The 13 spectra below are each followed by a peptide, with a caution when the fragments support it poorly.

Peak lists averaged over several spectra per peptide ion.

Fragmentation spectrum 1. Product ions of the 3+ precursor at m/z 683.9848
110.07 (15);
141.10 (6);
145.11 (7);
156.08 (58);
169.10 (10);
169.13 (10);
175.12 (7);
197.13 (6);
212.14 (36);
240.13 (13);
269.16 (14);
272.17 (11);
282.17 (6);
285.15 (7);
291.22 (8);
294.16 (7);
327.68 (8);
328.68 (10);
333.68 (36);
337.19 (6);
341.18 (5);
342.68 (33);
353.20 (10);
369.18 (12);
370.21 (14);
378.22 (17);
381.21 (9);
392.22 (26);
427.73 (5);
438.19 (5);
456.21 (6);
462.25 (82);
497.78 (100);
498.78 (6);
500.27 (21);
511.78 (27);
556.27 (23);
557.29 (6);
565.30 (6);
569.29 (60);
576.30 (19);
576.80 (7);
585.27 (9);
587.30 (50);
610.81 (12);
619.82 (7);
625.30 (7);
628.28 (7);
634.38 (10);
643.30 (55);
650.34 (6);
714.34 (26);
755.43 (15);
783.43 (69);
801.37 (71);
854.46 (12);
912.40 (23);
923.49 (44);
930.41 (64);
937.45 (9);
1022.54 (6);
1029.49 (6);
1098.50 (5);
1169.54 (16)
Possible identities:
  [iTRAQ4plex]-HAFSPVAS[Phospho]VESASGETLH (secure, 99%)
PTMs: an iTRAQ 4-plex tag on the N-terminus and phosphorylation on S8
Molecular formula: C83[13C]3H133N23[15N]O32P
Intensity explained: 73%
Protein match: Alpha-2-HS-glycoprotein (Ahsg, P29699)
Matched peaks: 462.25 b8-H3PO4^2+ | 801.37 y8 | 783.43 b6 | 930.41 y9 | 569.29 b4-H2O | 156.08 y1 | 643.30 y6 | 587.30 b4 | 923.49 b8-H3PO4 | 333.68 b5-H2O^2+ | 342.68 b5^2+ | 511.78 b9-H3PO4^2+ | 714.34 y7 | 392.22 b6^2+ | 556.27 y5 | 912.40 y9-H2O | 500.27 b3 | 576.30 b10-H3PO4^2+ | 1169.54 y12-H3PO4 | 110.07 H immonium | 755.43 a6 | 269.16 y2 | 370.21 y3 | 854.46 b7 | 353.20 b2 | 169.13 internal PV-CO | 585.27 y12-H3PO4^2+ | 619.82 b11-H3PO4^2+ | 625.30 b10^2+ | 576.80 b10-H3PO4^2+ iso1 | 285.15 b4-H2O^2+ | 145.11 cleaved tag | 294.16 b4^2+ | 197.13 internal PV | 282.17 b1 | 1098.50 y11-H3PO4

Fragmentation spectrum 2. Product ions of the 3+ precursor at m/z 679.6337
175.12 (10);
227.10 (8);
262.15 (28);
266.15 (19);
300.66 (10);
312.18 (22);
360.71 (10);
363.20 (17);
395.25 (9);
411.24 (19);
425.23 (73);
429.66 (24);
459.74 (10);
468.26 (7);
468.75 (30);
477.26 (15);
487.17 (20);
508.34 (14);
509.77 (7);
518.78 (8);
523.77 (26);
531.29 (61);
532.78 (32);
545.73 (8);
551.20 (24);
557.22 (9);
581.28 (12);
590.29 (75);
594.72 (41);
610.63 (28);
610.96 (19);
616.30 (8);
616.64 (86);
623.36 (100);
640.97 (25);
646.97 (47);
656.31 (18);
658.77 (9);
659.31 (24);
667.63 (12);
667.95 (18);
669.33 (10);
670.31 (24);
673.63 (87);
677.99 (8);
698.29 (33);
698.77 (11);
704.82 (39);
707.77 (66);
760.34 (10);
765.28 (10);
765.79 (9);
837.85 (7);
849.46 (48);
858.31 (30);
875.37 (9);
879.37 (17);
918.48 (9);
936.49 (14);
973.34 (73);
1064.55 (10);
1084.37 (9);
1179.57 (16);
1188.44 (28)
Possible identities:
  [iTRAQ4plex]-IHIDPESQDC[Carbamidomethyl]S[Phospho]PATSR (secure, 99%)
PTMs: an iTRAQ 4-plex tag on the N-terminus, carbamidomethylation on C10 and phosphorylation on S11
Molecular formula: C77[13C]3H130N24[15N]O33PS
Intensity explained: 80%
Protein match: PDZ and LIM domain protein 4 (Pdlim4, P70271)
Matched peaks: 623.36 b4 | 673.63 parent-H2O^3+ | 590.29 b9^2+ | 425.23 b6^2+ | 973.34 y8 | 707.77 y12^2+ | 531.29 y5 | 849.46 b6 | 646.97 parent-H3PO4^3+ | 594.72 y10^2+ | 704.82 b11-H3PO4^2+ | 698.29 y6 | 532.78 b8^2+ | 468.75 b7^2+ | 858.31 y7 | 1188.44 y10 | 262.15 y2 | 523.77 b8-H2O^2+ | 551.20 y9^2+ | 670.31 b10^2+ | 429.66 y7^2+ | 312.18 b4^2+ | 487.17 y8^2+ | 266.15 y5^2+ | 879.37 b14-H2O^2+ | 363.20 y3 | 1179.57 b9 | 508.34 b3 | 936.49 b7 | 581.28 b9-H2O^2+ | 698.77 y12-H2O^2+ | 175.12 y1 | 760.34 y7-H3PO4 | 765.28 y13^2+ | 360.71 b5^2+ | 1064.55 b8 | 300.66 y6-H3PO4^2+ | 459.74 b7-H2O^2+ | 1084.37 y9-NH3 | 875.37 y8-H3PO4 | 395.25 b2 | 918.48 b7-H2O | 557.22 internal PESQD | 765.79 y13^2+ iso1 | 545.73 y10-H3PO4^2+ | 227.10 internal PE | 837.85 b13^2+

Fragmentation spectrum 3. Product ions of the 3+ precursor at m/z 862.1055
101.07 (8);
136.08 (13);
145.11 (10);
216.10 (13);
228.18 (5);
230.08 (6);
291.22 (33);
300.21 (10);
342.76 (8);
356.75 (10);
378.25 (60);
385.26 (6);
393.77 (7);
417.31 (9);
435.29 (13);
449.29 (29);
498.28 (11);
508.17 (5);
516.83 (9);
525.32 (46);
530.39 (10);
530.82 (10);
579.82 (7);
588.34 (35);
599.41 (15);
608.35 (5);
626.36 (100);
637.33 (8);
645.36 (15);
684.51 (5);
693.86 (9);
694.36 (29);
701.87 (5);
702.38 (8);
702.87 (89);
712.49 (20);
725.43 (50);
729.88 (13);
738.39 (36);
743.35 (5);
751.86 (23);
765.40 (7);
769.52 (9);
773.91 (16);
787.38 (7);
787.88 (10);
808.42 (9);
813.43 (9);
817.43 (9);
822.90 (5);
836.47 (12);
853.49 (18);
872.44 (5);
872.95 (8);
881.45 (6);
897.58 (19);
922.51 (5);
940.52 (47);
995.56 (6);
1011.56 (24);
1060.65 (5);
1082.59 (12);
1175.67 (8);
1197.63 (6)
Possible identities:
  [iTRAQ4plex]-K[iTRAQ4plex]LS[Phospho]IGQYDNDAASQVTFSK[iTRAQ4plex] (secure, 99%)
PTMs: an iTRAQ 4-plex tag on the N-terminus, an iTRAQ 4-plex tag on K1, phosphorylation on S3 and an iTRAQ 4-plex tag on K19
Molecular formula: C102[13C]9H179N27[15N]3O38P
Intensity explained: 85%
Protein match: Tensin-3 (Tns3, Q5SSZ5)
Matched peaks: 626.36 y4 | 702.87 b10-H3PO4^2+ | 378.25 y2 | 725.43 y5 | 940.52 y7 | 525.32 y3 | 738.39 b11-H3PO4^2+ | 588.34 b8-H3PO4^2+ | 291.22 y1 | 449.29 b6-H3PO4^2+ | 1011.56 y8 | 751.86 b10^2+ | 712.49 b4-H3PO4 | 897.58 b6-H3PO4 | 853.49 y6 | 773.91 b12-H3PO4^2+ | 645.36 b9-H3PO4^2+ | 599.41 b3-H3PO4 | 136.08 Y immonium | 216.10 internal SQ | 836.47 y6-NH3 | 1082.59 y9 | 498.28 b6^2+ | 530.82 b7-H3PO4^2+ | 530.39 b2 | 145.11 cleaved tag | 300.21 b3-H3PO4^2+ | 787.88 b11^2+ iso1 | 356.75 b4-H3PO4^2+ | 817.43 b13-H3PO4^2+ | 769.52 b5-H3PO4 | 417.31 b1 | 637.33 b8^2+ | 101.07 Q immonium | 1175.67 b8-H3PO4 | 787.38 b11^2+ | 881.45 b14-H3PO4^2+ | 995.56 b6 | 230.08 internal DN | 385.26 b5-H3PO4^2+ | 1197.63 y10 | 922.51 y7-H2O | 508.17 internal YDND | 608.35 y4-H2O | 822.90 b12^2+ | 743.35 b10-NH3^2+

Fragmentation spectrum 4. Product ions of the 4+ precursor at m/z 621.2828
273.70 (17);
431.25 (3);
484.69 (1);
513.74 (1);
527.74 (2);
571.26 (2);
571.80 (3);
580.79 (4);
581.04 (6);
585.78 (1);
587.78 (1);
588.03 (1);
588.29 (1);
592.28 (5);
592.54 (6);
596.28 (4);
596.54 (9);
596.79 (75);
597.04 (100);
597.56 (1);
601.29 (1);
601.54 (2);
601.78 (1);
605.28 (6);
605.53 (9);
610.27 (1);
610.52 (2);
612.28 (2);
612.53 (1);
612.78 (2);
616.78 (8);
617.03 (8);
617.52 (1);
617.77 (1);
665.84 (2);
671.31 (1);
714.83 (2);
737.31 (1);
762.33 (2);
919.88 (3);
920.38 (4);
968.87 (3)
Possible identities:
  [iTRAQ4plex]-VM[Oxidation]HTQC[Carbamidomethyl]HST[Phospho]PDSAEDVRK[iTRAQ4plex] (uncertain, 55%)
  [iTRAQ4plex]-VM[Oxidation]HTQC[Carbamidomethyl]HSTPDS[Phospho]AEDVRK[iTRAQ4plex] (outside chance, 35%)
Protein match: Alpha-2-HS-glycoprotein (Ahsg, P29699)
Matched peaks under the best match: 597.04 parent-H3PO4^4+ iso1 | 596.79 parent-H3PO4^4+ | 273.70 y3^2+ | 605.53 parent-CH4SO^4+ iso1 | 616.78 parent-H2O^4+ | 617.03 parent-NH3^4+ | 605.28 parent-CH4SO^4+ | 920.38 b15-H3PO4^2+ iso1 | 968.87 b15^2+ | 431.25 y6^2+ | 919.88 b15-H3PO4^2+ | 571.80 y9-H2O^2+ | 612.78 b9-H3PO4^2+ | 714.83 y11^2+ | 665.84 y11-H3PO4^2+ | 571.26 b8^2+ | 527.74 b7^2+ | 762.33 b12-H3PO4^2+ | 671.31 y10^2+

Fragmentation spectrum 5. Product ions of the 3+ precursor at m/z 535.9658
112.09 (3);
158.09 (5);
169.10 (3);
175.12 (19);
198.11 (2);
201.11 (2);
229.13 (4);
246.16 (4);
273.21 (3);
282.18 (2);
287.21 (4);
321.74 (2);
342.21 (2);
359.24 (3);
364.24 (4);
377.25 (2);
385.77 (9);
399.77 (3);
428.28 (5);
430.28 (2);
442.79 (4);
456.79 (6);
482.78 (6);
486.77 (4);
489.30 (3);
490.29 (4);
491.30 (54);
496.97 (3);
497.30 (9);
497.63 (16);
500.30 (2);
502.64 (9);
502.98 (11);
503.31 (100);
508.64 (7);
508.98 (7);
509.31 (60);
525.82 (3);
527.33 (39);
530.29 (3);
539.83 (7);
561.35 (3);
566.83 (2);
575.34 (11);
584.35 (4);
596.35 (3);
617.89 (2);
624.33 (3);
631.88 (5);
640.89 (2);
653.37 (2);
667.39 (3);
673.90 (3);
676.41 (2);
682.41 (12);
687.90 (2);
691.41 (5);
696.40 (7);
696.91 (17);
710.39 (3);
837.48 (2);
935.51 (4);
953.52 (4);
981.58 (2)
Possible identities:
  [iTRAQ4plex]-RK[iTRAQ4plex]PGAGGS[Phospho]PALAR (secure, 99%)
PTMs: an iTRAQ 4-plex tag on the N-terminus, an iTRAQ 4-plex tag on K2 and phosphorylation on S8
Molecular formula: C60[13C]6H117N22[15N]2O20P
Intensity explained: 57%
Protein match: MAP7 domain-containing protein 1 (Map7d1, A2AJI0)
Matched peaks: 503.31 parent-H3PO4^3+ | 491.30 b8-H3PO4^2+ | 527.33 y5 | 175.12 y1 | 575.34 b10-H3PO4^2+ | 539.83 b9-H3PO4^2+ | 456.79 b7^2+ | 428.28 b6^2+ | 158.09 y1-NH3 | 631.88 b11-H3PO4^2+ | 229.13 y2-NH3 | 287.21 b2^2+ | 935.51 y11-H3PO4 | 364.24 b4^2+ | 246.16 y2 | 530.29 parent-NH3^3+ | 710.39 y8-H3PO4 | 667.39 b12-H3PO4^2+ | 596.35 y6-H3PO4 | 112.09 R-NH3 immonium | 399.77 b5^2+ | 169.10 internal PA | 624.33 b10^2+ | 359.24 y3 | 282.18 internal PAL | 653.37 y7-H3PO4 | 981.58 b8-H3PO4 | 430.28 y4 | 342.21 y3-NH3

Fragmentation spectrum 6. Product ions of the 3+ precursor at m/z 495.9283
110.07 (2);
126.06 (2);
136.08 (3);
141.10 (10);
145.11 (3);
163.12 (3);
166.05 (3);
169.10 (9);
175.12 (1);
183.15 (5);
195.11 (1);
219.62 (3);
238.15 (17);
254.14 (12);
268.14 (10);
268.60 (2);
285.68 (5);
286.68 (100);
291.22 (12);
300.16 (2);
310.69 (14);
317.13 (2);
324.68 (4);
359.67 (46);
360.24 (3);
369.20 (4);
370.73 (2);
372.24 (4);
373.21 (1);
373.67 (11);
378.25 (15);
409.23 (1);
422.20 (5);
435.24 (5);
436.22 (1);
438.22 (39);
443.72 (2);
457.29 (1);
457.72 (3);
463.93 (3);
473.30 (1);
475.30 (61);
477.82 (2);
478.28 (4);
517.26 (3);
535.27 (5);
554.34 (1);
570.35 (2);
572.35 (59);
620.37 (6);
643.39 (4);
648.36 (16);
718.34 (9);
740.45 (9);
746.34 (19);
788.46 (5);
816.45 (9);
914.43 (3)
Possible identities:
  [iTRAQ4plex]-SHS[Phospho]PLPAPPSK[iTRAQ4plex] (secure, 98%)
PTMs: an iTRAQ 4-plex tag on the N-terminus, phosphorylation on S3 and an iTRAQ 4-plex tag on K11
Molecular formula: C58[13C]6H105N16[15N]2O20P
Intensity explained: 77%
Protein match: Serine/arginine-rich splicing factor 6 (Srsf6, Q3TWW8)
Matched peaks: 286.68 y4^2+ | 475.30 y3 | 572.35 y4 | 438.22 b3-H3PO4 | 746.34 b5 | 238.15 y3^2+ | 648.36 b5-H3PO4 | 378.25 y2 | 291.22 y1 | 373.67 b5^2+ | 141.10 internal PA-CO | 268.14 b4-H3PO4^2+ | 718.34 a5 | 816.45 b7-H3PO4 | 740.45 y6 | 169.10 internal PA | 535.27 b4-H3PO4 | 422.20 b6^2+ | 369.20 b2 | 643.39 y5 | 324.68 b5-H3PO4^2+ | 914.43 b7 | 145.11 cleaved tag | 219.62 b3-H3PO4^2+ | 457.72 b7^2+ | 360.24 y2-H2O | 317.13 b4^2+ | 268.60 b3^2+ | 110.07 H immonium | 370.73 y6^2+ | 457.29 y3-H2O | 554.34 y4-H2O | 373.21 b6-H3PO4^2+ | 195.11 internal PP

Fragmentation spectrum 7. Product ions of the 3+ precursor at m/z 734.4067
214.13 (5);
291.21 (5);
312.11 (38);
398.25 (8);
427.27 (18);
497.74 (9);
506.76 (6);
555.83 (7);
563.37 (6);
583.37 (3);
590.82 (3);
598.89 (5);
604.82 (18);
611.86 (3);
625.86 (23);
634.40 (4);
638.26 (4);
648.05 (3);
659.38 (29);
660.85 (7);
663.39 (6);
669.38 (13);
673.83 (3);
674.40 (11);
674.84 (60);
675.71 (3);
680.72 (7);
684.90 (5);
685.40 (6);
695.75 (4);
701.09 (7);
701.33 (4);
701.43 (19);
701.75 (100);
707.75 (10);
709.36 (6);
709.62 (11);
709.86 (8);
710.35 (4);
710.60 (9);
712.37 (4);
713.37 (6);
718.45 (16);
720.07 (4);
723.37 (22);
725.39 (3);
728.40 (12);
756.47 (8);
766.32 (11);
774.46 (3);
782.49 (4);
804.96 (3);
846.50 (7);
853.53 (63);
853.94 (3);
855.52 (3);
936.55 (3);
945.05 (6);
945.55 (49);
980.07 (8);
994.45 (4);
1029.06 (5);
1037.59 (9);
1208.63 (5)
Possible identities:
  [iTRAQ4plex]-S[Phospho]PTGAQPAAAK[iTRAQ4plex]PPPLSAK[iTRAQ4plex] (probable, 95%)
PTMs: an iTRAQ 4-plex tag on the N-terminus, phosphorylation on S1, an iTRAQ 4-plex tag on K11 and an iTRAQ 4-plex tag on K18
Molecular formula: C87[13C]9H162N24[15N]3O29P
Intensity explained: 61%
Protein match: Interferon regulatory factor 2-binding protein 2 (Irf2bp2, E9Q1P8)
Matched peaks: 701.75 parent-H3PO4^3+ | 853.53 y7 | 674.84 b11^2+ | 945.55 y17^2+ | 312.11 b1 | 625.86 b11-H3PO4^2+ | 723.37 b12^2+ | 427.27 y7^2+ | 718.45 y12^2+ | 728.40 parent-H2O^3+ | 766.32 b6 | 756.47 y6 | 846.50 y15^2+ | 563.37 y8^2+ | 291.21 y1 | 598.89 y9^2+ | 782.49 y13^2+ | 634.40 y10^2+ | 638.26 b5 | 583.37 internal PAAAK[iTRAQ4plex] | 936.55 y17-H2O^2+

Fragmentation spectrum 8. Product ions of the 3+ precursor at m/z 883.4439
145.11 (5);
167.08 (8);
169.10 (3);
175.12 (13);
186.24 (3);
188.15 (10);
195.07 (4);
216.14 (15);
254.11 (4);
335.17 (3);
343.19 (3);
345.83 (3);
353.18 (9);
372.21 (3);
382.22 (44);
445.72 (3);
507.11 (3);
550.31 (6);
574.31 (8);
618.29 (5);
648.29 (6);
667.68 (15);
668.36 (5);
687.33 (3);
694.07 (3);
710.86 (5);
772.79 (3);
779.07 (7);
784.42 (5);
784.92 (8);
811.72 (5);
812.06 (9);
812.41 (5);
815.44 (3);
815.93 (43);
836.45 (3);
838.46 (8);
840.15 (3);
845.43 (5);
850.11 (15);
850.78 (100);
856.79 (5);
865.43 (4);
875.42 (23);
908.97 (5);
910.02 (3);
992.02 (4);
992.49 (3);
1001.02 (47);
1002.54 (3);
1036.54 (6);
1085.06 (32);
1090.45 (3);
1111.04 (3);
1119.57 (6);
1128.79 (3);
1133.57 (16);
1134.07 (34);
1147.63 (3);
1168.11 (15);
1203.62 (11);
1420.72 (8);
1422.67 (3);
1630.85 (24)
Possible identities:
  [iTRAQ4plex]-APS[Phospho]PAPSSVPLGSEK[iTRAQ4plex]PSSVSQDR (secure, 99%)
PTMs: an iTRAQ 4-plex tag on the N-terminus, phosphorylation on S3 and an iTRAQ 4-plex tag on K15
Molecular formula: C104[13C]6H183N30[15N]2O41P
Intensity explained: 69%
Protein match: Ankyrin repeat domain-containing protein 17 (Ankrd17, Q99NH0)
Matched peaks: 850.78 parent-H3PO4^3+ | 1001.02 y18^2+ | 382.22 b3-H3PO4 | 815.93 y14^2+ | 1085.06 y20^2+ | 1630.85 y14 | 875.42 y8 | 1168.11 y22-H3PO4^2+ | 216.14 b1 | 175.12 y1 | 188.15 a1 | 353.18 internal PAPS | 812.06 y22^3+ iso1 | 1420.72 y12 | 838.46 b15-H3PO4^2+ | 574.31 y9^2+ | 1119.57 y21-H3PO4^2+ | 550.31 b5-H3PO4 | 1036.54 y19^2+ | 648.29 b5 | 908.97 y16^2+ | 812.41 y22^3+ iso2 | 145.11 cleaved tag | 710.86 y12^2+ | 811.72 y22^3+ | 992.02 y18-H2O^2+ | 992.49 y18-NH3^2+ | 1147.63 y9 | 169.10 internal PA

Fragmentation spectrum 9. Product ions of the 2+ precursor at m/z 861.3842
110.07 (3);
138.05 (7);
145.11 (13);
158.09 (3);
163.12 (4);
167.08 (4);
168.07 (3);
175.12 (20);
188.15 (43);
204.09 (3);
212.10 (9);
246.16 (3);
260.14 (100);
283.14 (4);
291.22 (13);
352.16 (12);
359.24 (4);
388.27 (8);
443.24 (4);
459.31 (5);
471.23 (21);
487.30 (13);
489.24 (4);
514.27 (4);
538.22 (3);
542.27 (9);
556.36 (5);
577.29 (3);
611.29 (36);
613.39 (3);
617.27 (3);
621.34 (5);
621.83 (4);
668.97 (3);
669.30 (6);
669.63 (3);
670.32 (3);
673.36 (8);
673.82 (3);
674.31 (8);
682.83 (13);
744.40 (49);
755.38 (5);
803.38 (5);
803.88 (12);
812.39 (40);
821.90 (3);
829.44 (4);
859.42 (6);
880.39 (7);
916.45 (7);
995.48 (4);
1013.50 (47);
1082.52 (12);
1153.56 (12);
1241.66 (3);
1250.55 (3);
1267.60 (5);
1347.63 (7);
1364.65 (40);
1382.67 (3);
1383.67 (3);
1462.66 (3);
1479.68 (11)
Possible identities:
  [iTRAQ4plex]-DPNAS[Phospho]PGDAGEQAIR (secure, 99%)
PTMs: an iTRAQ 4-plex tag on the N-terminus and phosphorylation on S5
Molecular formula: C64[13C]3H109N21[15N]O29P
Intensity explained: 69%
Protein match: Vinculin (Vcl, Q64727)
Matched peaks: 260.14 b1 | 744.40 y7 | 1013.50 y10 | 812.39 parent-H3PO4^2+ | 1364.65 y14-H3PO4 | 611.29 b5-H3PO4 | 471.23 b3 | 175.12 y1 | 682.83 y14-H3PO4^2+ | 487.30 y4 | 145.11 cleaved tag | 1153.56 y12-H3PO4 | 1082.52 y11-H3PO4 | 542.27 b4 | 212.10 internal PN | 673.36 y6 | 916.45 y9 | 880.39 b8-H3PO4 | 859.42 y8 | 1267.60 y13-H3PO4 | 443.24 a3 | 514.27 a4 | 283.14 internal PNA | 359.24 y3 | 995.48 y10-H2O | 577.29 y12-H3PO4^2+ | 158.09 y1-NH3 | 617.27 y12-H2O^2+

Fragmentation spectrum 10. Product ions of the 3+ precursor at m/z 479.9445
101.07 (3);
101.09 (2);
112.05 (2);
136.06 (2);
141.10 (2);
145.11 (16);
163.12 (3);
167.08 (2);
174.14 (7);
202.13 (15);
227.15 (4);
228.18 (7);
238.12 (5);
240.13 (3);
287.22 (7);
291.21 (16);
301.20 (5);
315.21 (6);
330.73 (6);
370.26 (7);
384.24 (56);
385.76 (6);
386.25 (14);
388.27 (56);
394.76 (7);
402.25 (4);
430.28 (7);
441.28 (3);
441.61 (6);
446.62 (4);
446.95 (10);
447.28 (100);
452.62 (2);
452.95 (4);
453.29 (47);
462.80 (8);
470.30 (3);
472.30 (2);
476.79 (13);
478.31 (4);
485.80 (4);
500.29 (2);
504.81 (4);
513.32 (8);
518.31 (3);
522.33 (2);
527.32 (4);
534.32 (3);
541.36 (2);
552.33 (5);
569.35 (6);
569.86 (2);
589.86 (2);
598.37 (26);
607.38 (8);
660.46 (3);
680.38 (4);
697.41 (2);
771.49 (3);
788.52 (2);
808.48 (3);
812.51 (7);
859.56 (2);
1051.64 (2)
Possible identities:
  [iTRAQ4plex]-GLS[Phospho]PAQK[iTRAQ4plex]PK[iTRAQ4plex] (secure, 99%)
PTMs: an iTRAQ 4-plex tag on the N-terminus, phosphorylation on S3, an iTRAQ 4-plex tag on K7 and an iTRAQ 4-plex tag on K9
Molecular formula: C53[13C]9H109N15[15N]3O18P
Intensity explained: 64%
Protein match: Zinc finger protein 638 (Znf638, Q61464)
Matched peaks: 447.28 parent-H3PO4^3+ | 384.24 b3-H3PO4 | 388.27 y2 | 145.11 cleaved tag | 291.21 y1 | 202.13 b1 | 386.25 y4-NH3^2+ | 476.79 b7-H3PO4^2+ | 513.32 y7-H3PO4^2+ | 174.14 a1 | 370.26 y2-H2O | 287.22 a2 | 394.76 y4^2+ | 430.28 y5^2+ | 569.35 internal PAQK[iTRAQ4plex] | 330.73 y3^2+ | 315.21 b2 | 552.33 b5-H3PO4 | 680.38 b6-H3PO4 | 660.46 y3 | 771.49 y4-NH3 | 101.07 Q immonium | 470.30 y6-NH3^2+ | 788.52 y4 | 859.56 y5 | 472.30 internal AQK[iTRAQ4plex] | 569.86 y8-H3PO4^2+

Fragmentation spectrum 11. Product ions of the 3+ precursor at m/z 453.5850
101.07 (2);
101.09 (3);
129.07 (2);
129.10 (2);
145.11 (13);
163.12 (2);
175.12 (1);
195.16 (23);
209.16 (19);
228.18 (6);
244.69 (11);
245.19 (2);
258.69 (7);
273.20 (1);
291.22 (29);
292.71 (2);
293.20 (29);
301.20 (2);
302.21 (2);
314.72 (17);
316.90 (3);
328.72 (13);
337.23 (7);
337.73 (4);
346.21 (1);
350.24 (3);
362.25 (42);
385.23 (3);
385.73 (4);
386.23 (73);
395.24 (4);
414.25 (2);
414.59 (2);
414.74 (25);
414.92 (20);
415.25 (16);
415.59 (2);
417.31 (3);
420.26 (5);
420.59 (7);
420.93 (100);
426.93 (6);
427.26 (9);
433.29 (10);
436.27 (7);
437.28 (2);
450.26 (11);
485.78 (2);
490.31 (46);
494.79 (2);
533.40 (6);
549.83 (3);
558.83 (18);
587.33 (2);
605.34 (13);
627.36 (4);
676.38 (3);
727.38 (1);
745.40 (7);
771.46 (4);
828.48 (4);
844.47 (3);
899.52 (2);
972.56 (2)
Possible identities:
  [iTRAQ4plex]-K[iTRAQ4plex]VS[Phospho]ADGAAK[iTRAQ4plex] (secure, 99%)
PTMs: an iTRAQ 4-plex tag on the N-terminus, an iTRAQ 4-plex tag on K1, phosphorylation on S3 and an iTRAQ 4-plex tag on K9
Molecular formula: C47[13C]9H100N14[15N]3O19P
Intensity explained: 71%
Protein match: Non-histone chromosomal protein HMG-14 (Hmgn1, P18608)
Matched peaks: 420.93 parent-H3PO4^3+ | 386.23 b5-H3PO4^2+ | 490.31 y4 | 362.25 y2 | 293.20 b3-H3PO4^2+ | 291.22 y1 | 414.74 b6-H3PO4^2+ | 209.16 b1^2+ | 415.25 b6-H3PO4^2+ iso1 | 145.11 cleaved tag | 328.72 b4-H3PO4^2+ | 605.34 y5 | 450.26 b7-H3PO4^2+ | 433.29 y3 | 258.69 b2^2+ | 745.40 y7-H3PO4 | 771.46 b5-H3PO4 | 828.48 b6-H3PO4 | 417.31 b1 | 676.38 y6 | 844.47 y8-H3PO4 | 587.33 y5-H2O | 485.78 b8-H3PO4^2+ | 101.07 internal GA-CO | 129.07 internal GA | 899.52 b7-H3PO4 | 273.20 y1-H2O

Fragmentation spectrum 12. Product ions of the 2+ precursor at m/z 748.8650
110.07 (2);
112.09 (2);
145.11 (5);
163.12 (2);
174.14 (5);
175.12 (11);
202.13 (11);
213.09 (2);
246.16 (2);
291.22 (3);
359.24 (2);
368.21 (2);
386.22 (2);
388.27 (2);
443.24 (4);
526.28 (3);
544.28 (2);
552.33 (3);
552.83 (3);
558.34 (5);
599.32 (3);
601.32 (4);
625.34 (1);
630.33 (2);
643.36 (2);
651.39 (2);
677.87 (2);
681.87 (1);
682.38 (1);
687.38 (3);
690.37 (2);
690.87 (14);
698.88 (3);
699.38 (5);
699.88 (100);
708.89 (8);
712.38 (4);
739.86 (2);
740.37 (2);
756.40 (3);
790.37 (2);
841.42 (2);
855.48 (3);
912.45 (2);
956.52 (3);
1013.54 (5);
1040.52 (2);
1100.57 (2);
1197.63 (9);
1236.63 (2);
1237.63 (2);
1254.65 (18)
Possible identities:
  [iTRAQ4plex]-GPSGTVS[Phospho]EAQLAR (secure, 99%)
PTMs: an iTRAQ 4-plex tag on the N-terminus and phosphorylation on S7
Molecular formula: C56[13C]3H102N18[15N]O24P
Intensity explained: 71%
Protein match: Myoferlin (Myof, Q69ZN7)
Matched peaks: 699.88 parent-H3PO4^2+ | 202.13 b1 | 175.12 y1 | 1197.63 y12-H3PO4 | 174.14 a1 | 558.34 y5 | 1013.54 y10-H3PO4 | 145.11 cleaved tag | 443.24 b4 | 712.38 b7-H3PO4 | 756.40 y7-H3PO4 | 855.48 y8-H3PO4 | 687.38 y6 | 599.32 y12-H3PO4^2+ | 956.52 y9-H3PO4 | 526.28 b5-H2O | 739.86 parent-H2O^2+ | 544.28 b5 | 386.22 b3 | 1100.57 y11-H3PO4 | 368.21 b3-H2O | 841.42 b8-H3PO4 | 246.16 y2 | 912.45 b9-H3PO4 | 112.09 R-NH3 immonium | 643.36 b6 | 740.37 parent-H2O^2+ iso1 | 359.24 y3 | 1040.52 b10-H3PO4 | 625.34 b6-H2O

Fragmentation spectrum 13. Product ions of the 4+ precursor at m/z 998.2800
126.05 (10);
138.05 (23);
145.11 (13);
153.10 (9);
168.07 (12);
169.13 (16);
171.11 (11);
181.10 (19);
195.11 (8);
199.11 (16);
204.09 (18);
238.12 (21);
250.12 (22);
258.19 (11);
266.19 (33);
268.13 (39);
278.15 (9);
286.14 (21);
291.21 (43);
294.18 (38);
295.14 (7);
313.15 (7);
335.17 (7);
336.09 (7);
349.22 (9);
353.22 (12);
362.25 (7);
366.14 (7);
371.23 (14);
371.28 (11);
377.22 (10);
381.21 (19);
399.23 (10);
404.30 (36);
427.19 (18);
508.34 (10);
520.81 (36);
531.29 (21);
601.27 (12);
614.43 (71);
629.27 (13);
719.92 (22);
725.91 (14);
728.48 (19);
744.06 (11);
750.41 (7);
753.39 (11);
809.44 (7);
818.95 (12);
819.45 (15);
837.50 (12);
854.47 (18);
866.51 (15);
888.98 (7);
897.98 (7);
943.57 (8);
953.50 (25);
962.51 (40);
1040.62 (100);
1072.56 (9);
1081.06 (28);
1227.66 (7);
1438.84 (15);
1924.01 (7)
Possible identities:
  [iTRAQ4plex]-LIHTLDDRTQLWASEPGT[Phospho]PPVPTSLPSQNPILK[iTRAQ4plex] (probable, 95%)
PTMs: an iTRAQ 4-plex tag on the N-terminus, phosphorylation on T18 and an iTRAQ 4-plex tag on K33
Molecular formula: C171[13C]6H286N45[15N]2O55P
Intensity explained: 71%
Protein match: Serrate RNA effector molecule homolog (Srrt, Q99MR6)
Matched peaks: 1040.62 y8 | 614.43 y4 | 291.21 y1 | 962.51 b15^2+ | 268.13 internal PTS-H2O | 294.18 internal PPV | 520.81 y8^2+ | 404.30 y2 | 1081.06 b18-H3PO4^2+ | 953.50 b15-H2O^2+ | 719.92 y12^2+ | 286.14 internal PTS | 728.48 y5 | 181.10 internal PT-H2O | 427.19 internal PSQN | 854.47 b13^2+ | 199.11 internal PT | 1438.84 y12 | 866.51 y15^2+ | 819.45 b12^2+ iso1 | 725.91 b11^2+ | 145.11 cleaved tag | 629.27 internal PGT[Phospho]PPV | 818.95 b12^2+ | 837.50 b6 | 371.28 b2 | 171.11 internal PT-CO | 258.19 b1 | 508.34 b3 | 399.23 internal PTSL | 943.57 y7 | 195.11 internal PP | 888.98 b14-H2O^2+ | 897.98 b14^2+ | 1227.66 b21-H3PO4^2+ | 313.15 internal PSQ | 295.14 internal PSQ-H2O | 336.09 internal PGT[Phospho] | 1924.01 b15

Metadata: The sample is from Mus musculus. Method used for fragmentation: HCD.